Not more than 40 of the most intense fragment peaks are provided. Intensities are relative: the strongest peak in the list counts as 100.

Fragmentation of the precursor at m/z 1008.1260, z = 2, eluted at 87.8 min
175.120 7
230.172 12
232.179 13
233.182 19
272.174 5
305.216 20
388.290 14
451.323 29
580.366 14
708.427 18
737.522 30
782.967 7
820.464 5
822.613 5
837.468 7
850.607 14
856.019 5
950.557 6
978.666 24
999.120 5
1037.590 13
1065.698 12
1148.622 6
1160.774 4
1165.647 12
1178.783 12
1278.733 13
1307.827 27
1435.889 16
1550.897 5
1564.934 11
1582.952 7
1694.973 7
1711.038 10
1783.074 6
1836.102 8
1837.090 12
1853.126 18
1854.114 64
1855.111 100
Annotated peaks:
451.323 y1 +K(tmtpro)
580.366 y2 +E
708.427 y3 +Q
837.468 y4 +E
950.557 y5 +L
1037.590 y6 +S
1165.647 y7 +Q
1278.733 y8 +L
737.522 b1 +(tmtpro)-K(tmtpro)
850.607 b2 +L
978.666 b3 +Q
1065.698 b4 +S
1178.783 b5 +L
1307.827 b6 +E
1435.889 b7 +Q
1564.934 b8 +E
782.967 b8(2+)
1148.622 y7-NH3
1160.774 b5-H2O
822.613 a2
999.120 precursor-H2O(2+)
305.216 intact tag
Putative peptide: (tmtpro)-K(tmtpro)LQSLEQEK(tmtpro)
How sure: very high
PTMs: a TMTpro tag on the N-terminus, a TMTpro tag on K1 and a TMTpro tag on K9 | Molecular formula: C71[13C]21H158N16[15N]6O26 | Precursor error: +6.5 ppm | Share of listed intensity explained: 49% | Cleavages seen: 8 of 8 | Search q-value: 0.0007 | Protein's organism: Mus musculus | Order taken from the database: none

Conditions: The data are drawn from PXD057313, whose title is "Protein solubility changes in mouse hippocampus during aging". The sample was sourced from Mus musculus. Sample details: run type: fraction series; material: hippocampus; fraction: 8. The digest was prepared with trypsin. The peptide ions were fragmented by HCD; the mass spectrometer was Orbitrap Exploris 480.